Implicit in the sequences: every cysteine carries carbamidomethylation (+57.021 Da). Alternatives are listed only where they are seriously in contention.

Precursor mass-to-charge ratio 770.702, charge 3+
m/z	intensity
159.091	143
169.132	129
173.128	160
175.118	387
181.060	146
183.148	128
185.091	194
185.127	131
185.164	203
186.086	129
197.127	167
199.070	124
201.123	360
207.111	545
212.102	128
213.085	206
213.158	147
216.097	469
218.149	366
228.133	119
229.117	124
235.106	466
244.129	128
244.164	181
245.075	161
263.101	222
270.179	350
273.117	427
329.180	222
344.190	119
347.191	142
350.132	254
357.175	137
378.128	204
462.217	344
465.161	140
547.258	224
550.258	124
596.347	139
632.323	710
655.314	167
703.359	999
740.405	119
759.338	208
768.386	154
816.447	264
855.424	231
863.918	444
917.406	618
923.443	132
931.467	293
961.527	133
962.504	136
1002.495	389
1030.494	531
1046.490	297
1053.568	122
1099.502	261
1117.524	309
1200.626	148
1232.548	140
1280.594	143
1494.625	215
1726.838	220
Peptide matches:
1. FDQRPDTGISFDDIAGIDEAK, 0.99
Modifications: none
Molecular formula: C100H152N26O37
Monoisotopic mass: 2309.0812 Da
Bond coverage: 14 of 20
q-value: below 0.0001
From protein: ATP-dependent zinc metalloprotease FtsH (ftsH, A0A6B9XNC3)
Position in protein: 169-189
Precursor neutral mass: 2309.084 Da
Order not shown by the fragments: F1-D2, Q3-R4, P5-D6, T7-G8, G16-I17, A20-K21
Peak identities: 218.15 -> y2; 347.19 -> y3; 462.22 -> y4; 632.32 -> y6; 703.36 -> y7; 816.45 -> y8; 931.47 -> y9; 1046.49 -> y10; 1280.59 -> y12; 263.10 -> b2; 547.26 -> b4; 759.34 -> b6; 917.41 -> b8; 1030.49 -> b9; 1117.52 -> b10; 201.12 -> y2-17; 329.18 -> y3-18; 1099.50 -> b10-18; 550.26 -> b10-18^2; 235.11 -> a2; 1002.50 -> a9; 185.09 -> internal PD-28; 185.13 -> internal IA; 213.09 -> internal PD; 229.12 -> internal DI; 245.08 -> internal DE; 350.13 -> internal SFD; 357.18 -> internal DIAG; 378.13 -> internal FDD; 465.16 -> internal SFDD

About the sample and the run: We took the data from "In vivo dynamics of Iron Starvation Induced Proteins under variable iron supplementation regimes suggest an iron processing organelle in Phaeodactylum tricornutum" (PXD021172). organism=Phaeodactylum tricornutum. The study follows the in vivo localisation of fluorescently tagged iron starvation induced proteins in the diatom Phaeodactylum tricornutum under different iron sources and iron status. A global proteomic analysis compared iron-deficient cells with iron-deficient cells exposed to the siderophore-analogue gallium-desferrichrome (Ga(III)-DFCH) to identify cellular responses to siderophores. Sample conditions: material: cells. Digestion was done with trypsin. Measured on Q Exactive Plus.